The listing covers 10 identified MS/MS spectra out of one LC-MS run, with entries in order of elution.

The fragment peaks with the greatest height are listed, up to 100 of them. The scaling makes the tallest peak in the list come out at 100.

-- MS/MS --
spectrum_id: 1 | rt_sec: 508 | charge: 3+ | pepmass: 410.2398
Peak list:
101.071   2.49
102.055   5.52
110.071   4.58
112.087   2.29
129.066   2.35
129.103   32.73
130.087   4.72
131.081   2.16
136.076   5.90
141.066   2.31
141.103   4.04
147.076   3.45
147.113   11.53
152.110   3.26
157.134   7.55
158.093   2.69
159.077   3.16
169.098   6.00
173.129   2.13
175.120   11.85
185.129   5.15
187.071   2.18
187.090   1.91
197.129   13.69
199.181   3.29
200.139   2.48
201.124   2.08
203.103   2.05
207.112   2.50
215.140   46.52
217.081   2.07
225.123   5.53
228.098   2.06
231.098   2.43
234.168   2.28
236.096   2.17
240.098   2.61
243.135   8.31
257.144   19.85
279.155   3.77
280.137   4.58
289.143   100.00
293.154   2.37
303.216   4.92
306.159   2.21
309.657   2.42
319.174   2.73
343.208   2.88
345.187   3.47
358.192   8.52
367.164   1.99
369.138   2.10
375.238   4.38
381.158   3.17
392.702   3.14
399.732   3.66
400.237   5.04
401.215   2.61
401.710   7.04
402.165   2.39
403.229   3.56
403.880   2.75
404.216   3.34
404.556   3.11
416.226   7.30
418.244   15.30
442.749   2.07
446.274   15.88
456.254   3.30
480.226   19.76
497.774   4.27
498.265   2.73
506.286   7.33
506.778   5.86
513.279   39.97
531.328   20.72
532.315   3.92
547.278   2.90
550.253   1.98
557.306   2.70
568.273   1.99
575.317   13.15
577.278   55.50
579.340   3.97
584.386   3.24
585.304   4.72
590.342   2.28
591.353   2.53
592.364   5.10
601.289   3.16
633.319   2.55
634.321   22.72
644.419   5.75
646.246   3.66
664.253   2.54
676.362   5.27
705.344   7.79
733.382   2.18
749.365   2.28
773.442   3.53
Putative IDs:
1. AKQQELLDRK, 99%
What each peak is:
147.113: y1
303.216: y2
152.110: y2^2
418.244: y3
531.328: y4
644.419: y5
773.442: y6
579.340: y9^2
200.139: b2
456.254: b4
585.304: b5
293.154: b5^2
129.103: y1-H2O
130.087: y1-NH3
400.237: y3-H2O
401.215: y3-NH3
442.749: y7-NH3^2
506.286: y8-H2O^2
506.778: y8-NH3^2
568.273: b5-NH3
557.306: a5
101.071: Imm-Q
102.055: Imm-E
112.087: Imm-R-NH3

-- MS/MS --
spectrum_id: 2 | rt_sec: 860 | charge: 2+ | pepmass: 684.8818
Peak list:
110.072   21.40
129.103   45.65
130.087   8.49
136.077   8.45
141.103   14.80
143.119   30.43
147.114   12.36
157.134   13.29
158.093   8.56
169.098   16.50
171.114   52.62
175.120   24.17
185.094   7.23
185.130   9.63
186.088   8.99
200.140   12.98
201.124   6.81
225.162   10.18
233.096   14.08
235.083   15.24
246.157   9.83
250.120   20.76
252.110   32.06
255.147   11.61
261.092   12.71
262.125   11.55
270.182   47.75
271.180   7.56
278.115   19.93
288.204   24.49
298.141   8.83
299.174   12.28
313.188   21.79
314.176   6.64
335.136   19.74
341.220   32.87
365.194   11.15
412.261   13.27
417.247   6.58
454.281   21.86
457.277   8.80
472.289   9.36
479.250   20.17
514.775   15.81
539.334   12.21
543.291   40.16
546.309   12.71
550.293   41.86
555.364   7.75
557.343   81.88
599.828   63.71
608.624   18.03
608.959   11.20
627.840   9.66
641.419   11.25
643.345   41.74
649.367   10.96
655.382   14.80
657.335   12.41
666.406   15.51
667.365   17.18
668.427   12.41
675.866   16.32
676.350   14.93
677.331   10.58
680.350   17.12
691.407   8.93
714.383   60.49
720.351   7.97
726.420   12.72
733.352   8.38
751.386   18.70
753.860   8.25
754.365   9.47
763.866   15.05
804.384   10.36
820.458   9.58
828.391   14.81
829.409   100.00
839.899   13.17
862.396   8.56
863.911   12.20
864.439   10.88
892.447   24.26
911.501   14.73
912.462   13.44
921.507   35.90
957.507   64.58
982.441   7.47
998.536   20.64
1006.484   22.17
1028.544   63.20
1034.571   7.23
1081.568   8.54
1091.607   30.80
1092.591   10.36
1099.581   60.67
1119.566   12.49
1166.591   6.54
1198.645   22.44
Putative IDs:
1. AVVAAKDAPEELR, 99%
What each peak is:
175.120: y1
288.204: y2
417.247: y3
643.345: y5
714.383: y6
829.409: y7
957.507: y8
1028.544: y9
514.775: y9^2
1099.581: y10
550.293: y10^2
1198.645: y11
599.828: y11^2
649.367: y12^2
171.114: b2
270.182: b3
341.220: b4
412.261: b5
655.382: b7
726.420: b8
1081.568: b11
158.093: y1-NH3
271.180: y2-NH3
143.119: a2
141.103: int AP-CO
169.098: int AP
200.140: int AK
298.141: int APE
Looks chimeric with: NHLNPNYELEK (2+), giving y1 147.114, b2 252.110, b3 365.194, y7 892.447, b8 982.441, y8 1006.484

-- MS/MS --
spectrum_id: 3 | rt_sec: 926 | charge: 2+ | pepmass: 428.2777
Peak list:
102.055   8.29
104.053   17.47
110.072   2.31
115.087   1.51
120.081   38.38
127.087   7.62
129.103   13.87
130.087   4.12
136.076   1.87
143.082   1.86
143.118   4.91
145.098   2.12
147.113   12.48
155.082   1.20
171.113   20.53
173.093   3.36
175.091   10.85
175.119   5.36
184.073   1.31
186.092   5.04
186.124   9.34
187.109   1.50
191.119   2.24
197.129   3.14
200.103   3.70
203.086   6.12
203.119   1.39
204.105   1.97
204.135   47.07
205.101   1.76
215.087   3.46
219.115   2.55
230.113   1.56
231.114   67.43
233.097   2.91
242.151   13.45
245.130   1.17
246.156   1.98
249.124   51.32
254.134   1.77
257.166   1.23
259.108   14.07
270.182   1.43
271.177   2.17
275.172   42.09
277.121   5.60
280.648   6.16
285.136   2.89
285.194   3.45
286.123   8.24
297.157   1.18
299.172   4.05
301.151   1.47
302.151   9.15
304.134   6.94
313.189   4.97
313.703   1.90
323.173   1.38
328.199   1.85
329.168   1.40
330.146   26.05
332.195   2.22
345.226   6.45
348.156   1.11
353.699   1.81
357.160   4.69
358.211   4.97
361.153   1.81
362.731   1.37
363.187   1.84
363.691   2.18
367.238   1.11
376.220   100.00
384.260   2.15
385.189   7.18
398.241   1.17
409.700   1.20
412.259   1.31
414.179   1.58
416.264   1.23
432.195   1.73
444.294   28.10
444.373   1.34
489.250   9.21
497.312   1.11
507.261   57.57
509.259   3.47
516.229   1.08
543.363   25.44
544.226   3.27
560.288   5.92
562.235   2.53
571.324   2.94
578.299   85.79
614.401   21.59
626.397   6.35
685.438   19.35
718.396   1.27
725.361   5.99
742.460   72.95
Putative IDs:
1. IGAAVVVAR, 99%
What each peak is:
175.119: y1
246.156: y2
345.226: y3
444.294: y4
543.363: y5
614.401: y6
685.438: y7
742.460: y8
171.113: b2
242.151: b3
313.189: b4
412.259: b5
328.199: y3-NH3
143.118: a2
285.194: a4
384.260: a5
200.103: int GAA
270.182: int AVV
299.172: int GAAV

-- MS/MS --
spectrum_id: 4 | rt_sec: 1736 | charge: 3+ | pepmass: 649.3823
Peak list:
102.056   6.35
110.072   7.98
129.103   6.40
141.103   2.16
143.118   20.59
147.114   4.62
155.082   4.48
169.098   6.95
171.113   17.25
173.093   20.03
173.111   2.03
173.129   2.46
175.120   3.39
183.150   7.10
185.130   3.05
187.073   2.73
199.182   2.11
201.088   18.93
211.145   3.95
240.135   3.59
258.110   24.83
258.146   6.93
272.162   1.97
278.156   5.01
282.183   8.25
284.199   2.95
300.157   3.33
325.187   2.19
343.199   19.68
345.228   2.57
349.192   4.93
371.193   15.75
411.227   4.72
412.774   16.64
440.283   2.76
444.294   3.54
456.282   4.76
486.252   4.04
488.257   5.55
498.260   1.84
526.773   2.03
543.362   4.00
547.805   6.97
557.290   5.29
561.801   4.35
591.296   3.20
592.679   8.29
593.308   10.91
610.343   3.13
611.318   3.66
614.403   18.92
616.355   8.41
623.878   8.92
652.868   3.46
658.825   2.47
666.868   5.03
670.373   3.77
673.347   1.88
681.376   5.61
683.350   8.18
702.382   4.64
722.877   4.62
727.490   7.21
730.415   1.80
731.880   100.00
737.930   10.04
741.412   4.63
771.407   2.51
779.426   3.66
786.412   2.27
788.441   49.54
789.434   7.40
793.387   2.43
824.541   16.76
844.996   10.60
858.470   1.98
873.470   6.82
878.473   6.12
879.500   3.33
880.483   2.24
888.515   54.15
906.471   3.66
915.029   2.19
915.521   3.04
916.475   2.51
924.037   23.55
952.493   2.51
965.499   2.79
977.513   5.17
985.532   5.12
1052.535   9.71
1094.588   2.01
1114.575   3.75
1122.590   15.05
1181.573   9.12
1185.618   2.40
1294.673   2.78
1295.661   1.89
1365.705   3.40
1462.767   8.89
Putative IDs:
1. VASITLDREHPLAVVGLR, 99%
What each peak is:
175.120: y1
345.228: y3
444.294: y4
543.362: y5
614.403: y6
727.490: y7
824.541: y8
412.774: y8^2
623.878: y11^2
681.376: y12^2
737.930: y13^2
788.441: y14^2
844.996: y15^2
888.515: y16^2
592.679: y16^3
924.037: y17^2
616.355: y17^3
171.113: b2
258.146: b3
985.532: b9
1122.590: b10
561.801: b10^2
666.868: b12^2
702.382: b13^2
879.500: y16-H2O^2
915.029: y17-H2O^2
915.521: y17-NH3^2
240.135: b3-H2O
143.118: a2
183.150: int PL-CO
185.130: int LA
211.145: int PL
272.162: int ASI
282.183: int PLA
284.199: int LAV
102.056: Imm-E
110.072: Imm-H

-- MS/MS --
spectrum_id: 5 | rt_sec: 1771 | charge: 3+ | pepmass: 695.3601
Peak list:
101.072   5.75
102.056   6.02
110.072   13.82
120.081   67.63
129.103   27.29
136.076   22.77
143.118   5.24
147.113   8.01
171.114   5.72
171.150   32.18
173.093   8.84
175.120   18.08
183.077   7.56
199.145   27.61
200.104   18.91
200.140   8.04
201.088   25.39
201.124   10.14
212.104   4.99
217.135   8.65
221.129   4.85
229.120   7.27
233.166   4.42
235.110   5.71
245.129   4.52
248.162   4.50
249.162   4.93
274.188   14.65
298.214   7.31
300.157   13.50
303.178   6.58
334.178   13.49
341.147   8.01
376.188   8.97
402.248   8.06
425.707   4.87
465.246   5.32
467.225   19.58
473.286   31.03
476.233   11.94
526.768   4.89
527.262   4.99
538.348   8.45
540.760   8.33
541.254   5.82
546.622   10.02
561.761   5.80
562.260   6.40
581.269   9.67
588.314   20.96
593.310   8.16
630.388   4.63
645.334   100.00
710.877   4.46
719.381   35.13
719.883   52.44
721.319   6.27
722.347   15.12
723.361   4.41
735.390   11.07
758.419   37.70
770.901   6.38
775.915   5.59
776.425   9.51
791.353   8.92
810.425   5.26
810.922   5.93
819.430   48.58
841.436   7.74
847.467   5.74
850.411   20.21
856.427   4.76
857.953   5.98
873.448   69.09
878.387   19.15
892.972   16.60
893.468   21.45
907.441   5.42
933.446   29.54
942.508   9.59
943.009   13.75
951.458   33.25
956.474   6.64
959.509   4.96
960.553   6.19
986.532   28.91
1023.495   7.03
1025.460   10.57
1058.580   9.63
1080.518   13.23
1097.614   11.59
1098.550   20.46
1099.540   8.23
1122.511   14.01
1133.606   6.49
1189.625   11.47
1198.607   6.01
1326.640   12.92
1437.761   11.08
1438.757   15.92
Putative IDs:
1. VVHEQEQTFLDLGDAVQR, 99%
What each peak is:
175.120: y1
303.178: y2
402.248: y3
473.286: y4
588.314: y5
645.334: y6
758.419: y7
873.448: y8
986.532: y9
1133.606: y10
199.145: b2
465.246: b4
593.310: b5
722.347: b6
850.411: b7
425.707: b7^2
951.458: b8
476.233: b8^2
1326.640: b11
856.427: y8-NH3
933.446: b8-H2O
467.225: b8-H2O^2
1080.518: b9-H2O
540.760: b9-H2O^2
541.254: b9-NH3^2
171.150: a2
143.118: int LG-CO
171.114: int LG
201.124: int LD-CO
229.120: int LD
376.188: int FLD
101.072: Imm-Q
102.056: Imm-E
110.072: Imm-H
120.081: Imm-F
Looks chimeric with: AKTLYVGNLPFSASEDDVR (3+), giving b2 200.140, y2 274.188, y7 791.353, b8 847.467, y8 878.387, b9 960.553, y9 1025.460, y10 1122.511

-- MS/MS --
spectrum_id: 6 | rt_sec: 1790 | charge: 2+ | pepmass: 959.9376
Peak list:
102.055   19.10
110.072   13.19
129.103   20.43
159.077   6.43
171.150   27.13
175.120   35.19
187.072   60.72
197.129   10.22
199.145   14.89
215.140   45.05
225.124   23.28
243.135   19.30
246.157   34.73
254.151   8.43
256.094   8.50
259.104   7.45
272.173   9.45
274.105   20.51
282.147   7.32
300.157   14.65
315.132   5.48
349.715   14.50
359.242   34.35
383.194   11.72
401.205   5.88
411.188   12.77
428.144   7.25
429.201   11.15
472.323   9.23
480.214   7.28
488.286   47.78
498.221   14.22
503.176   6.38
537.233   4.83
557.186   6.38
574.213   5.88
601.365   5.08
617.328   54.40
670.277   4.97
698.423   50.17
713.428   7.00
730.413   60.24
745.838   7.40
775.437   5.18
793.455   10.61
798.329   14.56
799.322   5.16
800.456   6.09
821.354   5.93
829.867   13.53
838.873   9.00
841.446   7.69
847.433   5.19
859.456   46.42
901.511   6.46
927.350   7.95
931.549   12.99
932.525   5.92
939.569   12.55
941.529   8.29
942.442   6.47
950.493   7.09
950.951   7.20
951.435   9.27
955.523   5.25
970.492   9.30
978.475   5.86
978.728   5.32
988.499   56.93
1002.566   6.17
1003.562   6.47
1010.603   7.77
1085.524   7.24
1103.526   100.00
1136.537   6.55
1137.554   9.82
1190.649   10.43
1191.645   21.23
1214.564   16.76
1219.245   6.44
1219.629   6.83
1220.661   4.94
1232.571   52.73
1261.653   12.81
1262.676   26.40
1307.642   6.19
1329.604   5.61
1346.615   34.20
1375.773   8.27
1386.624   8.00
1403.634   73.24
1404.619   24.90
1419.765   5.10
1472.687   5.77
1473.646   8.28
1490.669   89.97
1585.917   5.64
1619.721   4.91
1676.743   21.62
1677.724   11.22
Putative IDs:
1. ELGESGNEDEELEELAR, 99%
What each peak is:
175.120: y1
246.157: y2
359.242: y3
488.286: y4
617.328: y5
730.413: y6
859.456: y7
988.499: y8
1103.526: y9
1232.571: y10
1346.615: y11
1403.634: y12
1490.669: y13
745.838: y13^2
1619.721: y14
1676.743: y15
838.873: y15^2
243.135: b2
300.157: b3
429.201: b4
841.446: y7-H2O
970.492: y8-H2O
1085.524: y9-H2O
1214.564: y10-H2O
1473.646: y13-NH3
829.867: y15-H2O^2
225.124: b2-H2O
282.147: b3-H2O
411.188: b4-H2O
498.221: b5-H2O
670.277: b7-NH3
798.329: b8-H2O
799.322: b8-NH3
102.055: a1
215.140: a2
401.205: a4
159.077: int GE-CO
187.072: int GE
256.094: int GES-H2O
259.104: int SGN
274.105: int GES

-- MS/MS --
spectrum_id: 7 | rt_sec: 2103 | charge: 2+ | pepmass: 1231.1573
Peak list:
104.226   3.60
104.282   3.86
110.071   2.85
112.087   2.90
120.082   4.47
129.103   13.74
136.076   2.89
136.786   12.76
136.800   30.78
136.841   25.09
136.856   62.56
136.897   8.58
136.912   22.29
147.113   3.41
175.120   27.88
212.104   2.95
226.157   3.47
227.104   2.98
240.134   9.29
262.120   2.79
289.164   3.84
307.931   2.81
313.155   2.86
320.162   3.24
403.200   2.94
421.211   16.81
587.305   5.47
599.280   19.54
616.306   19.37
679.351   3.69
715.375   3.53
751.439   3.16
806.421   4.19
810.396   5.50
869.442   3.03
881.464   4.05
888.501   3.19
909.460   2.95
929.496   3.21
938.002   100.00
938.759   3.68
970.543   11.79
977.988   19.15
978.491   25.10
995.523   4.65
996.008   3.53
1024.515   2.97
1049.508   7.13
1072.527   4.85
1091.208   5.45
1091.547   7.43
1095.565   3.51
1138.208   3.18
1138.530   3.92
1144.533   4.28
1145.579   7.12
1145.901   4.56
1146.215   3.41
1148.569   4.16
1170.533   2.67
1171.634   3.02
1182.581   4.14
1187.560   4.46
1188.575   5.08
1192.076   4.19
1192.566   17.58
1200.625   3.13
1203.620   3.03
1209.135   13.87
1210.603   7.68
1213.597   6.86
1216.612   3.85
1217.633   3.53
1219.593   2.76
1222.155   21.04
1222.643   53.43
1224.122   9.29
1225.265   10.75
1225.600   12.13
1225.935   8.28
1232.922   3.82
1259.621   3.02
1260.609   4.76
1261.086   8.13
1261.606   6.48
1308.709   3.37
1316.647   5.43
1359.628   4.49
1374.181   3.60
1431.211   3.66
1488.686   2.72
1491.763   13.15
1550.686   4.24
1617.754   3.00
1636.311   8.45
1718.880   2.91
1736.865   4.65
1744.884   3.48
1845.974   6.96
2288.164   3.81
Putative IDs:
1. ATVSIDIGGRPFVVGNYVPNTER, 90%
What each peak is:
175.120: y1
616.306: y5
715.375: y6
1049.508: y9
1148.569: y10
1491.763: y13
881.464: y16^2
938.002: y17^2
995.523: y18^2
1095.565: y20^2
587.305: b6
970.543: b10
1845.974: b18
599.280: y5-NH3
1744.884: y16-NH3
929.496: y17-NH3^2
1222.155: p-H2O^2
1222.643: p-NH3^2
112.087: Imm-R-NH3
120.082: Imm-F
136.076: Imm-Y

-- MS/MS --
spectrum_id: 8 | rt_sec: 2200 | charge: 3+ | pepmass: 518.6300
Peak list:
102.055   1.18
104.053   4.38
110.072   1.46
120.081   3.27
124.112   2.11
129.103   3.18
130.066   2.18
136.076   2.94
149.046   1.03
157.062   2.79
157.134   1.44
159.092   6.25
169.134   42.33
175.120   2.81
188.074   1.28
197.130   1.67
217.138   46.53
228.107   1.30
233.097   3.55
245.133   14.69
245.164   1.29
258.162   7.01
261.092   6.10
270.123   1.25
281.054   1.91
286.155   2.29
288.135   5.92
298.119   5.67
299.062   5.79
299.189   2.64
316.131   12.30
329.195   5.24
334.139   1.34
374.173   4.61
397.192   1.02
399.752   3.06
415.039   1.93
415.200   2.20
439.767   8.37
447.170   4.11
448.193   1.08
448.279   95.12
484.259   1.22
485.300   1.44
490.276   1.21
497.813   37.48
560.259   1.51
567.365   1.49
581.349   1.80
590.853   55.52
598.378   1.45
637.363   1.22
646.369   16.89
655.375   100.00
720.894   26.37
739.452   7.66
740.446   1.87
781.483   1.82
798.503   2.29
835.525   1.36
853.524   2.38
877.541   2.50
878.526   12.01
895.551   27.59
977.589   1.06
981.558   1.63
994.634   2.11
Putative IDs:
1. LMEWVPSILRPGR, 99%
What each peak is:
175.120: y1
329.195: y3
485.300: y4
598.378: y5
798.503: y7
399.752: y7^2
895.551: y8
448.279: y8^2
497.813: y9^2
590.853: y10^2
655.375: y11^2
720.894: y12^2
245.133: b2
374.173: b3
560.259: b4
581.349: y5-NH3
877.541: y8-H2O
878.526: y8-NH3
439.767: y8-NH3^2
977.589: y9-NH3
646.369: y11-H2O^2
217.138: a2
169.134: int VP-CO
197.130: int VP
233.097: int ME-CO
258.162: int WV-CO
261.092: int ME
286.155: int WV
288.135: int EW-CO
298.119: int EW-H2O
316.131: int EW
397.192: int EWV-H2O
415.200: int EWV
447.170: int MEW
567.365: int PSILR
102.055: Imm-E
104.053: Imm-M
159.092: Imm-W

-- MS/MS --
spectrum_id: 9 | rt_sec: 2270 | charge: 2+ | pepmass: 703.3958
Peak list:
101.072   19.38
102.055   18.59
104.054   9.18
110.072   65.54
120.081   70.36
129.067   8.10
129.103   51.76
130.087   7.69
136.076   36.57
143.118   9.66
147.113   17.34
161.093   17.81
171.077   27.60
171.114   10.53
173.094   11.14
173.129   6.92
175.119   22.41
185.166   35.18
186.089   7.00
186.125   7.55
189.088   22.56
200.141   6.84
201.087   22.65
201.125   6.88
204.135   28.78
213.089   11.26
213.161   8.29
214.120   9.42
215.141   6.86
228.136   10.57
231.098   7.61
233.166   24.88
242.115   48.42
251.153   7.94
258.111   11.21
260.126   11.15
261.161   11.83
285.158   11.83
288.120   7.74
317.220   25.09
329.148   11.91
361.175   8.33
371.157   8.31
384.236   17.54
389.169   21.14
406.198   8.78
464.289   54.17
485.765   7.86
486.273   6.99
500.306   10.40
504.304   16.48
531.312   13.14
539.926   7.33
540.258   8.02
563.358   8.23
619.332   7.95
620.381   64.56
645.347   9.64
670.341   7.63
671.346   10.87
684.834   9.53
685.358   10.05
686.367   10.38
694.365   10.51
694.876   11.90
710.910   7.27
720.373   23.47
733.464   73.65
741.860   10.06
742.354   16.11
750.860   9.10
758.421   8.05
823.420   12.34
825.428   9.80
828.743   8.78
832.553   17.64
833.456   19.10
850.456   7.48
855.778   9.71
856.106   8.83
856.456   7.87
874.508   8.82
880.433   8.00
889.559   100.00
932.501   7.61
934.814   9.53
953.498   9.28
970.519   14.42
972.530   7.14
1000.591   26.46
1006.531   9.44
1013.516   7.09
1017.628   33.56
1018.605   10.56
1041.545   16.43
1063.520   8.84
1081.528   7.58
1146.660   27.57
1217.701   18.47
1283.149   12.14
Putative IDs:
1. TSAEQGVIGVFLGK, 99%
What each peak is:
147.113: y1
204.135: y2
317.220: y3
464.289: y4
563.358: y5
620.381: y6
733.464: y7
889.559: y9
1146.660: y11
1217.701: y12
189.088: b2
260.126: b3
389.169: b4
129.103: y1-H2O
130.087: y1-NH3
186.125: y2-H2O
1000.591: y10-NH3
171.077: b2-H2O
242.115: b3-H2O
371.157: b4-H2O
161.093: a2
361.175: a4
694.876: p-NH3^2
143.118: int IG-CO
171.114: int IG
173.094: int AE-CO
185.166: int VI-CO
186.089: int QG
201.087: int AE
213.161: int VI
233.166: int FL-CO
258.111: int EQ
261.161: int FL
285.158: int QGV
288.120: int SAE
329.148: int AEQ
101.072: Imm-Q
102.055: Imm-E
120.081: Imm-F

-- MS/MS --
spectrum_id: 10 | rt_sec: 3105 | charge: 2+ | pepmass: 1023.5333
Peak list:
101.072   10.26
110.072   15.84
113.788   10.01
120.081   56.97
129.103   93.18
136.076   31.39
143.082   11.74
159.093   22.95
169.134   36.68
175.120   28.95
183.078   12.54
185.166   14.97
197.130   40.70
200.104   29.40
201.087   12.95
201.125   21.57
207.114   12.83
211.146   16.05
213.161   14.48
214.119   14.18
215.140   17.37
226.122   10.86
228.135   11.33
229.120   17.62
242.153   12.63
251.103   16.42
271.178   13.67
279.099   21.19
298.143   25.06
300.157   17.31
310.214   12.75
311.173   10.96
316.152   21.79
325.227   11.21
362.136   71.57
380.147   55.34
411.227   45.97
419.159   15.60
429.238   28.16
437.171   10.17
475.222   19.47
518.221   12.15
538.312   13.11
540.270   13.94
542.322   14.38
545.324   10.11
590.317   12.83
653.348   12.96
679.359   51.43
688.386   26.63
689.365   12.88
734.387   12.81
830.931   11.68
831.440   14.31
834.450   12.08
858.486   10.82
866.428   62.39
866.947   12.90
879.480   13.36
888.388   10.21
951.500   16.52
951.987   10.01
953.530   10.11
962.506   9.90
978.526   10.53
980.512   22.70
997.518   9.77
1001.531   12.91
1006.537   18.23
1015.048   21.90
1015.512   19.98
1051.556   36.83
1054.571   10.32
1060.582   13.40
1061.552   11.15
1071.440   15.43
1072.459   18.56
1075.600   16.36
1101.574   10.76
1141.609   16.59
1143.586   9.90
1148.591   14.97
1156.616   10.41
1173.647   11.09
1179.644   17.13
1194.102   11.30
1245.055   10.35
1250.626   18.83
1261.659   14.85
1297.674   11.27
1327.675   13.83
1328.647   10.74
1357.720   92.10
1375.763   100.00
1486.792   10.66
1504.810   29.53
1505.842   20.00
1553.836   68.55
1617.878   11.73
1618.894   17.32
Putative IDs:
1. DYTLPVPSLSDEAIAWLR, 90%
What each peak is:
175.120: y1
545.324: y4
858.486: y7
1357.720: y12
679.359: y12^2
1553.836: y14
279.099: b2
380.147: b3
271.178: y2-NH3
1156.616: y10-NH3
362.136: b3-H2O
475.222: b4-H2O
251.103: a2
298.143: int LSD-H2O
310.214: int LPV
316.152: int LSD
136.076: Imm-Y
159.093: Imm-W

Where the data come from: Species in the dataset: Nitratidesulfovibrio vulgaris str. Hildenborough and Methanococcus maripaludis S2. Sample details: material: whole cells; medium: CCMA medium, anaerobic, 37 °C; time: stationary phase. Protease used: trypsin. MS2 spectra: HCD, acquired on Orbitrap Exploris 480.